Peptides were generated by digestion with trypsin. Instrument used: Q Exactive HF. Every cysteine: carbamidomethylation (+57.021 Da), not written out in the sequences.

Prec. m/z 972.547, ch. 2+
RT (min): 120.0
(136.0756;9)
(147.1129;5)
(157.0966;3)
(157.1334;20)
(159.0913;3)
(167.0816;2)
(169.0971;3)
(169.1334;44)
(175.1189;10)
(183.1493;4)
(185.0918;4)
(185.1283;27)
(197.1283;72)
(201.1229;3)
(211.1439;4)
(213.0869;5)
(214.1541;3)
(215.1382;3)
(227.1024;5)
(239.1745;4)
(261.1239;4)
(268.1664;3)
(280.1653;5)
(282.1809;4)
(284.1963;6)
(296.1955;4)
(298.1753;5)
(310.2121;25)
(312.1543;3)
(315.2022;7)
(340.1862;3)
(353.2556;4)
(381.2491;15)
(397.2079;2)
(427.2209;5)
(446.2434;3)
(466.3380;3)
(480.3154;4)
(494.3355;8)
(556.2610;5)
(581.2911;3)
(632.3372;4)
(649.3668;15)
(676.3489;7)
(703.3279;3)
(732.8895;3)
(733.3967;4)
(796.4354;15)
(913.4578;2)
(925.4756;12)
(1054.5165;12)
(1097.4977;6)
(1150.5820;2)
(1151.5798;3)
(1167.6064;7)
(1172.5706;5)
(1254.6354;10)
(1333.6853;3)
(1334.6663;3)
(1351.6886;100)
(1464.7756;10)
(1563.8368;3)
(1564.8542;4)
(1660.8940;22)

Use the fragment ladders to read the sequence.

Precursor m/z 972.547, charge 2+, neutral mass 1943.079 Da.

The y ladder begins at 19.018 (water plus a proton) and is read from the C-terminus:
y1 175.1189: +156.1011 = R
y? 649.3668: +474.2479 = a stretch that the mass alone does not identify
y? 796.4354: +147.0686 = F
y? 925.4756: +129.0402 = E
y? 1054.5165: +129.0409 = E
y? 1167.6064: +113.0899 = L/I
y? 1254.6354: +87.0290 = S
y? 1351.6886: +97.0532 = P
y? 1464.7756: +113.0870 = L/I
y? 1563.8368: +99.0612 = V
y? 1660.8940: +97.0572 = P
From the last y ion to the intact peptide (MH+): 283.19 = a stretch that the mass alone does not identify

From the N-terminus, the b series, with one proton (1.007) as its origin:
b2 185.1283: +184.1210 = a gap that fits A + L/I (order open)
b3 284.1963: +99.0680 = V
b4 381.2491: +97.0528 = P
b5 480.3154: +99.0663 = V

So far the sequence reads (184.1210 Da)VPVLPSLEEF(474.2479 Da)R, with masses in place of the unread parts. Any L could be I.

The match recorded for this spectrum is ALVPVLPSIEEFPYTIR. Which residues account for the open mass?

The gap of 184.1210 is AL, calculated 184.121.
The gap of 474.2479 is PYTI, calculated 474.248.
Its calculated mass is 1943.077 Da, and the precursor gives 1943.079.

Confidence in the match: almost certain, 99%
Peak labels: 136.08: imm Y; 157.10: int. PS-CO; 157.13: a2; 167.08: int. PS-H2O; 169.13: int. VP-CO; 175.12: y1; 183.15: int. LP-CO; 185.09: int. PS; 185.13: b2; 197.13: int. VP; 201.12: int. SI; 211.14: int. LP; 215.14: int. TI; 261.12: int. PY; 280.17: int. LPS-H2O; 284.20: b3; 296.20: int. VPV; 298.18: int. LPS; 310.21: int. LVP; 353.26: a4; 381.25: b4; 427.22: int. PSIE; 480.32: b5; 556.26: int. PSIEE; 632.34: y5-NH3; 649.37: y5; 676.35: y11++; 703.33: int. PSIEEF; 732.89: y12++; 733.40: y12++ isotope; 796.44: y6; 925.48: y7; 1054.52: y8; 1150.58: y9-NH3; 1151.58: y9-NH3 isotope; 1167.61: y9; 1254.64: y10; 1333.69: y11-H2O; 1334.67: y11-NH3; 1351.69: y11; 1464.78: y12; 1563.84: y13; 1660.89: y14